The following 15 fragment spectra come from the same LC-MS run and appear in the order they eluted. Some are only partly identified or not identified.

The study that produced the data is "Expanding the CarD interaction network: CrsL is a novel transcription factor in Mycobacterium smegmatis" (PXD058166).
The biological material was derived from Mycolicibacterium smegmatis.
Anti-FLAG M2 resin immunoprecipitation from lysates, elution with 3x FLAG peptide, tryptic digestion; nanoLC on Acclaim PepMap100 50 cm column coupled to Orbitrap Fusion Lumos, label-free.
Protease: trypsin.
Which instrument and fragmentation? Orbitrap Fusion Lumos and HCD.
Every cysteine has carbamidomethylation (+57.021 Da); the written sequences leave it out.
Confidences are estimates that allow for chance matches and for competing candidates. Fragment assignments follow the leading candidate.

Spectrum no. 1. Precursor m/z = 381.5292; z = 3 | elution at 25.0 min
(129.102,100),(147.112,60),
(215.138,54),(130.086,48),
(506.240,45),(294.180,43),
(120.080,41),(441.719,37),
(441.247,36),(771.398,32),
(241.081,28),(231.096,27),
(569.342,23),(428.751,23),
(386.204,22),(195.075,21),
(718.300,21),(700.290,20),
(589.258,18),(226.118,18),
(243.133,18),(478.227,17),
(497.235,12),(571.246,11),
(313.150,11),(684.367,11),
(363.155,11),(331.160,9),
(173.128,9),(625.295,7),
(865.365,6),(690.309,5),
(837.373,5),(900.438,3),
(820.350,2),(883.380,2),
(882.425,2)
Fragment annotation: y1 +K at 147.112, y2 +F at 294.180, y3 +F at 441.247, y4 +K at 569.342, y5 +D at 684.367, y6 +S at 771.398, y6(2+) at 386.204, y7 +E at 900.438, b2 +LE at 243.133, y1-H2O at 129.102, y1-NH3 at 130.086, y7-H2O at 882.425, y7-H2O(2+) at 441.719, y8-H2O(2+) at 506.240, a2 at 215.138, internal-SDK-H2O at 313.150, internal-SDK at 331.160, internal-SDKF at 478.227, imm(F) at 120.080
Hits:
  LEESDKFFK 0.99
Formula: C53H79N11O17
Monoisotopic mass: 1141.5655 Da
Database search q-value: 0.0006
Protein match: DNA-directed RNA polymerase subunit beta' (rpoC, A0QS66)
Taxon: Mycolicibacterium smegmatis
Neutral mass: 1141.566 Da

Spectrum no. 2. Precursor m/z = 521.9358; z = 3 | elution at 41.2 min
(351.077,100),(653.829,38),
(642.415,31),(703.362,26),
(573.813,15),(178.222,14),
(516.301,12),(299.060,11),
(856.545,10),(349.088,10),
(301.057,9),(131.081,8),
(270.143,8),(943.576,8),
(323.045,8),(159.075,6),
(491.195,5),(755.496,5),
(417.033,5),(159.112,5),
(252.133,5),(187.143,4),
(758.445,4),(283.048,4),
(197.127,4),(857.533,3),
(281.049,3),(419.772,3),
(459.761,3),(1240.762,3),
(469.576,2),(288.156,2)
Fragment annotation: y7(2+) at 459.761, y8(2+) +L at 516.301, y9(2+) +D at 573.813, y10(2+) +C at 653.829, y11(2+) +V at 703.362, b2 +SA at 159.075, y4-NH3(2+) at 252.133, a2 at 131.081
Hits:
  SAVCDLLERPTFR 0.90
Formula: C67H110N20O21S
Monoisotopic mass: 1562.7875 Da
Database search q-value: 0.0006
Protein match: Linear gramicidin synthetase subunit D (mps2, Q3L891)
Taxon: Mycolicibacterium smegmatis
Neutral mass: 1562.786 Da

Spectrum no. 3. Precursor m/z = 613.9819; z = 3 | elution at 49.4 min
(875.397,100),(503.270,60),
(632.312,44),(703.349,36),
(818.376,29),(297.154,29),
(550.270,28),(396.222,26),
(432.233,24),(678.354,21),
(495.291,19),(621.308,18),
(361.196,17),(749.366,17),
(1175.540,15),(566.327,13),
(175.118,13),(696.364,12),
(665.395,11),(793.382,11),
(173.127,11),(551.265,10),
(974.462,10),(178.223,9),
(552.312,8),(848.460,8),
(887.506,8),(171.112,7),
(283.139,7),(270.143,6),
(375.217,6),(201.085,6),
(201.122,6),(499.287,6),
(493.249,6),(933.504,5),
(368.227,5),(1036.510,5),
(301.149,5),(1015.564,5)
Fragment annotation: y1 +R at 175.118, y2 +W at 361.196, y3 +A at 432.233, y4 +A at 503.270, y5 +E at 632.312, y6 +A at 703.349, y7 +D at 818.376, y8 +G at 875.397, y9 +V at 974.462, y12 +GGS at 1175.540, b2 +GL at 171.112, b6 at 566.327, b7 +V at 665.395, b10-H2O at 848.460, internal-AE at 201.085, internal-PAQ at 297.154, internal-VGGS at 301.149, internal-PAQV at 396.222, internal-PAQVV at 495.291, internal-PAQVVG at 552.312
Hits:
  GLPAQVVGGSVGDAEAAWR 0.99
Formula: C80H126N24O26
Monoisotopic mass: 1838.9275 Da
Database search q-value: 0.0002
Protein match: Probable cell division protein WhiA (whiA, A0QWV9)
Taxon: Mycolicibacterium smegmatis
Neutral mass: 1838.924 Da
Probably co-isolated: SISISVAGGGGGFGAAGGFGGR [z=3] - b2 at 201.122, y5 at 493.249, y6 at 550.270, y7 at 621.308, y9 at 749.366

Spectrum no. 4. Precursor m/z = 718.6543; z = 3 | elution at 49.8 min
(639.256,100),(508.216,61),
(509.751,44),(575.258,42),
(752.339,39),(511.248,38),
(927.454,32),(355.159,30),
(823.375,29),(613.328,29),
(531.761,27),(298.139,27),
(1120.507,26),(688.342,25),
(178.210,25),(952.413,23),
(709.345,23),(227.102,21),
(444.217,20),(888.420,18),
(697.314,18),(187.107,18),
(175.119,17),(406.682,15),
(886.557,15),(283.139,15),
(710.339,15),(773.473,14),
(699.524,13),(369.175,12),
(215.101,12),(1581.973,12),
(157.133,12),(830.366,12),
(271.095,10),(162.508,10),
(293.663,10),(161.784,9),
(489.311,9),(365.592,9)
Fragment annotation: y1 +R at 175.119, y4 +AM[Oxidation]D at 508.216, y5 +M at 639.256, y6 +I at 752.339, y7 +A at 823.375, y8 +E at 952.413, y10 +PA at 1120.507, b7 at 697.314, y4-CH4SO at 444.217, y5-CH4SO at 575.258, y6-CH4SO at 688.342, y8-CH4SO at 888.420, internal-APE at 298.139, internal-PEQ at 355.159, internal-PAEA at 369.175, internal-PEQGV at 511.248
Hits:
  DAPEQGVYSSPAEAIMAM[Oxidation]DR 0.90
Formula: C89H140N24O34S2
Monoisotopic mass: 2152.9405 Da
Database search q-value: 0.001
Protein match: DNA-directed RNA polymerase subunit beta' (rpoC, A0QS66)
Taxon: Mycolicibacterium smegmatis
Neutral mass: 2152.941 Da

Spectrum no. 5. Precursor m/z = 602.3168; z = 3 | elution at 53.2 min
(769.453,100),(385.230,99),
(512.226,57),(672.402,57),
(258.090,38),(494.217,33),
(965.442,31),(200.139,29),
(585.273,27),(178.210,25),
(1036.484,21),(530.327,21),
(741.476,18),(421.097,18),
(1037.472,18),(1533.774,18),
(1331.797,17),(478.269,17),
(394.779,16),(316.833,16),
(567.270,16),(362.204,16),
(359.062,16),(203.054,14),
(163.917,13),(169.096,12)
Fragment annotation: y4 at 530.327, y6 +AA at 672.402, y7 +P at 769.453, y7(2+) at 385.230, b8 at 965.442, b9 +A at 1036.484, b10(2+) +P at 567.270, a2 at 200.139, internal-AP at 169.096
Hits:
  NIIHDWADAPAAEILR 0.90
Formula: C81H125N23O24
Monoisotopic mass: 1803.9268 Da
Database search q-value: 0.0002
Neutral mass: 1803.929 Da

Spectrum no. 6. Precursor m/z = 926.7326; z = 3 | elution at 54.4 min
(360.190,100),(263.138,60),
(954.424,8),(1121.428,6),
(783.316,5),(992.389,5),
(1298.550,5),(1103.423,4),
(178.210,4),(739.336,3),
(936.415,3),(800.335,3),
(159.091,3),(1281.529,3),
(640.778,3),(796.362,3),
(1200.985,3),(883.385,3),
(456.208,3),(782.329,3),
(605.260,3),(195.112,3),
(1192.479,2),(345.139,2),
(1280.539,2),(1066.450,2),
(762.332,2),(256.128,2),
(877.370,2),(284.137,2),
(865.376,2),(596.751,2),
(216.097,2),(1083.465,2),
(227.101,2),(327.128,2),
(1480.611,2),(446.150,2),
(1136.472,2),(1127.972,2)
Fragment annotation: y2 +PF at 263.138, y3 +P at 360.190, y15 at 1480.611, b2 +QS at 216.097, b3 +E at 345.139, b7 at 800.335, b9 +PW at 1083.465, b12 +GSA at 1298.550, b3-H2O at 327.128, b7-H2O at 782.329, b7-NH3 at 783.316, b9-NH3 at 1066.450, b11-H2O(2+) at 605.260, b12-H2O at 1280.539, b12-NH3 at 1281.529, b12-H2O(2+) at 640.778, b23-H2O(2+) at 1136.472, b24-H2O(2+) at 1200.985, internal-PP at 195.112, internal-EP at 227.101, internal-SAP at 256.128, internal-PW at 284.137, internal-PKDD at 456.208, internal-PKDDPW at 739.336, imm(W) at 159.091
Hits:
  QSEPKDDPWGSAPASGSFSGADDEPPF 0.90
Formula: C121H168N30O46
Monoisotopic mass: 2777.1729 Da
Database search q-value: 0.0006
Protein match: Single-stranded DNA-binding protein (ssb, Q9AFI5)
Taxon: Mycolicibacterium smegmatis
Neutral mass: 2777.176 Da

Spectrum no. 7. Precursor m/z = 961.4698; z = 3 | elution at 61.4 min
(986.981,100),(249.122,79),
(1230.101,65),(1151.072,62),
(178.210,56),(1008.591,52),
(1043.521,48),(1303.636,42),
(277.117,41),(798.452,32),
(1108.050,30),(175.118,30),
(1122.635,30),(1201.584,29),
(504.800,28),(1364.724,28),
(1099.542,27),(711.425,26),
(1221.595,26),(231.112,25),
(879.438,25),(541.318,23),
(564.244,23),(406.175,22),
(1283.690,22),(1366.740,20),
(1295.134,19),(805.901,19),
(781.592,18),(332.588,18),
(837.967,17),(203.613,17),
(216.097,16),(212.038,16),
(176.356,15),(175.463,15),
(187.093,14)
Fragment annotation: y1 +R at 175.118, y4 +THK at 541.318, y6 +GL at 711.425, y7 +S at 798.452, y9 +PL at 1008.591, y9(2+) at 504.800, y10 +N at 1122.635, y12 +QN at 1364.724, y14(2+) +MD at 805.901, y15(2+) +F at 879.438, y17(2+) +SQ at 986.981, y18(2+) +L at 1043.521, y20(2+) +SQ at 1151.072, y21(2+) +T at 1201.584, y22(2+) +G at 1230.101, y23(2+) +F at 1303.636, b2 +EF at 277.117, y22-NH3(2+) at 1221.595, y23-NH3(2+) at 1295.134, b3-H2O at 406.175, b5-H2O at 564.244, a2 at 249.122, internal-SQ at 216.097
Hits:
  EFFGTSQLSQFMDQNNPLSGLTHKR 0.99
Formula: C126H192N36O40S
Monoisotopic mass: 2881.3817 Da
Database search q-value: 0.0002
Protein match: DNA-directed RNA polymerase subunit beta (rpoB, P60281)
Taxon: Mycolicibacterium smegmatis
Neutral mass: 2881.388 Da

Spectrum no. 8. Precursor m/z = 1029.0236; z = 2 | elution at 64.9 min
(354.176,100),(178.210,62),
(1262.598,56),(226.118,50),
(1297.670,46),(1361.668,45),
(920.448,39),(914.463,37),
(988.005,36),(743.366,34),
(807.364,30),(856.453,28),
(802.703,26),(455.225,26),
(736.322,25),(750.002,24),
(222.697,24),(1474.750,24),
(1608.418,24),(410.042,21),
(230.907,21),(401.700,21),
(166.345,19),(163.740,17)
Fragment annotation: y6 at 736.322, y7 +A at 807.364, y8 +L at 920.448, y11 +DQV at 1262.598, y12 +V at 1361.668, y13 +I at 1474.750, y16(2+) +PQQ at 914.463, b4 at 455.225, y7-CH4SO at 743.366, y8-CH4SO at 856.453, y12-CH4SO at 1297.670, internal-PQQ at 354.176
Hits:
  QTPQQIVDQVLAM[Oxidation]DEGLR 0.90
Formula: C86H145N25O31S
Monoisotopic mass: 2056.0259 Da
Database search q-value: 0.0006
Protein match: UvrABC system protein A (uvrA, A0QYW4)
Taxon: Mycolicibacterium smegmatis
Neutral mass: 2056.033 Da

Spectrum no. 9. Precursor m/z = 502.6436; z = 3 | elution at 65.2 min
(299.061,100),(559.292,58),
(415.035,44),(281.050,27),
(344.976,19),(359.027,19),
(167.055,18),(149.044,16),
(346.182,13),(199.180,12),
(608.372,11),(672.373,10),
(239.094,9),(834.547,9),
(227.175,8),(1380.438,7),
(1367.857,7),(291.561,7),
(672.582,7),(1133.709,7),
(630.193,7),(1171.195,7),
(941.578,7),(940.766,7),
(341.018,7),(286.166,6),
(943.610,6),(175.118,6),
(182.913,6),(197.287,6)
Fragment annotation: y1 +R at 175.118, y3 +GN at 346.182, y6 +GGV at 559.292, y7 +I at 672.373, b2 +LL at 227.175, b9 at 834.547, a2 at 199.180
Hits:
  LLPVGIGALIGGVGNR 0.90
Formula: C68H120N20O18
Monoisotopic mass: 1504.9089 Da
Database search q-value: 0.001
Protein match: EcsC protein family protein (MSMEG_5048, A0R2B0)
Taxon: Mycolicibacterium smegmatis
Neutral mass: 1504.909 Da

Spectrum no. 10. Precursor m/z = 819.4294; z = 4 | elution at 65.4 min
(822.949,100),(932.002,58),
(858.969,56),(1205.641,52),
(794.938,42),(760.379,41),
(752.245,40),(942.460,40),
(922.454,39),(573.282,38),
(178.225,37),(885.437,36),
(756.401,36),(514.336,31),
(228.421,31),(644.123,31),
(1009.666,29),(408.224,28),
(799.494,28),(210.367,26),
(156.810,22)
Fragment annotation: y8 at 760.379, y12 at 1205.641, y17(2+) at 822.949, y19(2+) +FA at 932.002, b8 at 756.401, b9 +E at 885.437, b10 +G at 942.460
Hits:
  RAASEAGIEGLDELFAGPTAIAFVKGEAVDAAK 0.60
Neutral mass: 3273.688 Da

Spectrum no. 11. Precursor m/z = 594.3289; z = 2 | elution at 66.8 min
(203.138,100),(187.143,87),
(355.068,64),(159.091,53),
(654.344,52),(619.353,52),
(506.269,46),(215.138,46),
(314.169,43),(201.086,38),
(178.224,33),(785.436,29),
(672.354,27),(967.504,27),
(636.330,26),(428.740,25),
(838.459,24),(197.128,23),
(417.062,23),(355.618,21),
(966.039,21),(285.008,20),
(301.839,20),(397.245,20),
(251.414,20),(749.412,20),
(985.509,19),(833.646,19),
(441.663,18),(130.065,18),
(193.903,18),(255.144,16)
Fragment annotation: y2 +LA at 203.138, b2 +TL at 215.138, b7 at 672.354, b8 +L at 785.436, b10 +AE at 985.509, y3-H2O at 314.169, b2-H2O at 197.128, b7-H2O at 654.344, b9-H2O at 838.459, b10-H2O at 967.504, a2 at 187.143, internal-AE at 201.086
Hits:
  TLAGETVLAELA 0.90
Formula: C52H90N12O19
Monoisotopic mass: 1186.6445 Da
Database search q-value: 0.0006
Protein match: Phosphatidylserine decarboxylase proenzyme (psd, A0QQS6)
Taxon: Mycolicibacterium smegmatis
Neutral mass: 1186.643 Da

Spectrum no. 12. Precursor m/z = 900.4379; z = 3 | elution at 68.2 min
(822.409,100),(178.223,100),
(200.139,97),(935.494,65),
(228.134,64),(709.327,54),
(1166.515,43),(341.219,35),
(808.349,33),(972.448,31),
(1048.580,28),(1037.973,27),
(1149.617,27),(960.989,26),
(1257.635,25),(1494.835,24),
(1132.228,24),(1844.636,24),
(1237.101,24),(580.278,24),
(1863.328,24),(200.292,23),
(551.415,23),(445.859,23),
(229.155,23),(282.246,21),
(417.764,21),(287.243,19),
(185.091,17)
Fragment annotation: y4 at 580.278, y5 +E at 709.327, y6 +L at 822.409, y7 +L at 935.494, y8 +I at 1048.580, y9 +T at 1149.617, b2 +NI at 228.134, b9 at 1166.515, a2 at 200.139
Hits:
  NIEDFERDFPDATTILLEQNYR 0.90
Formula: C119H179N31O41
Monoisotopic mass: 2698.2875 Da
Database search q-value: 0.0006
Protein match: ATP-dependent DNA helicase (pcrA, A0R3N3)
Taxon: Mycolicibacterium smegmatis
Neutral mass: 2698.292 Da

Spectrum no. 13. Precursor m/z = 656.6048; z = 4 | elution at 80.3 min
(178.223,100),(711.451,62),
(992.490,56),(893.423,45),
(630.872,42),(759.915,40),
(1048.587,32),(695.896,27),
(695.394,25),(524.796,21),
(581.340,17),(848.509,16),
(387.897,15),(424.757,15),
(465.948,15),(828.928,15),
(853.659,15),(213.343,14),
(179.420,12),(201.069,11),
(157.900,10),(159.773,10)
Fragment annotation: y6 at 711.451, y7 +H at 848.509, y7(2+) at 424.757, y9 +AE at 1048.587, y9(2+) at 524.796, y10(2+) +I at 581.340, y10(3+) at 387.897, y11(2+) +V at 630.872, y12(2+) +E at 695.394, y13(2+) +E at 759.915, b7 at 893.423, b8 +V at 992.490, y12(2+) 13C at 695.896
Hits:
  [Gln->pyro-Glu]-QRPQVWDVLEEVIAEHPVLLNR 0.90
Formula: C119H187N33O34
Monoisotopic mass: 2622.3918 Da
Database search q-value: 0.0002
Protein match: DNA-directed RNA polymerase subunit beta' (rpoC, A0QS66)
Taxon: Mycolicibacterium smegmatis
Neutral mass: 2622.390 Da

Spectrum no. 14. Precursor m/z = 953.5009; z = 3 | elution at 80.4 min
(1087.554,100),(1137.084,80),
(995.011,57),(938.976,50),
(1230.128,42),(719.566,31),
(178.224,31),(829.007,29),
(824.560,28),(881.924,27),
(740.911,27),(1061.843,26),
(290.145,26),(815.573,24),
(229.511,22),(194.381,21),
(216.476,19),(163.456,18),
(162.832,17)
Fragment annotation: y2 +DR at 290.145, y17(2+) at 881.924, y19(2+) +LL at 995.011, y21(2+) +GQ at 1087.554, y22(2+) +V at 1137.084, y24(2+) +SV at 1230.128
Hits:
  GSIAASVVGQLLDGGATVIATTSRLDDDR 0.60
Neutral mass: 2857.481 Da

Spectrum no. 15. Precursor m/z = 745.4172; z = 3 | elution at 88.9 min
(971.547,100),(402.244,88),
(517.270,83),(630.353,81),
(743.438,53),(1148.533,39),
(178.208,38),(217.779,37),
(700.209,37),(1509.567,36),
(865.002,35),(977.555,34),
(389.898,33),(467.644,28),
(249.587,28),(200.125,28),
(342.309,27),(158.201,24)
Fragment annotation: y4 at 402.244, y5 +D at 517.270, y6 +L at 630.353, y7 +L at 743.438, y9 +EV at 971.547
Hits:
  ALPVIAEAVGDQVEVLLDGGIR 0.60
Neutral mass: 2233.230 Da